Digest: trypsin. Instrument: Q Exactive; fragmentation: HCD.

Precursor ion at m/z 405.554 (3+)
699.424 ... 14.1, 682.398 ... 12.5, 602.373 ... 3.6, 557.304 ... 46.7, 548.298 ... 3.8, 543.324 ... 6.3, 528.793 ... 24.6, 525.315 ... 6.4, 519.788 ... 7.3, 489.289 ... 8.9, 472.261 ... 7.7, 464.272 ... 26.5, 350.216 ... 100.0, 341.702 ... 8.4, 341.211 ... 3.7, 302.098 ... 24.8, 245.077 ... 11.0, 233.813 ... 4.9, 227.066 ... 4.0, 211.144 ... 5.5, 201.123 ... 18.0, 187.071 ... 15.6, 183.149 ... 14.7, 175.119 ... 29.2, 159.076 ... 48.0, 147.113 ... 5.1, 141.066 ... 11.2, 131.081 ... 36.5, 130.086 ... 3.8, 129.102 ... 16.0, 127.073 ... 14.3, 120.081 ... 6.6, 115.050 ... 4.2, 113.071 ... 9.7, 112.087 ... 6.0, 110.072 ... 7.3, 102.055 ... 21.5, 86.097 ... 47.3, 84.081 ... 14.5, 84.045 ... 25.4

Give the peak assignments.
350.22 is y6++, 159.08 is b2, 86.10 is imm. L/I, 557.30 is y10++, 131.08 is a2, 175.12 is y1, 464.27 is y8++, 84.05 is imm. E-H2O, 302.10 is GED internal, 528.79 is y9++, 102.06 is imm. E, 201.12 is IS internal, 187.07 is GE internal, 183.15 is IP-CO internal, 699.42 is y6, 682.40 is y6-NH3, 141.07 is b2-H2O, 245.08 is ED internal, 489.29 is y4, 341.70 is y6-NH3++, 472.26 is y4-NH3, 519.79 is y9-H2O++, 525.32 is PISAR internal, 112.09 is imm. R-NH3, 211.14 is IP internal, 227.07 is ED-H2O internal, 548.30 is y10-H2O++, 341.21 is y6-H2O++, 602.37 is y5

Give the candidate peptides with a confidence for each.
TGEDIPISARR (99%)

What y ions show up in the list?
y1, y4, y5, y6, y8, y9 and y10.

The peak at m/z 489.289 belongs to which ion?
The ion observed at m/z 489.289 is y4. It represents the last 4 residues (SARR), charge 1+.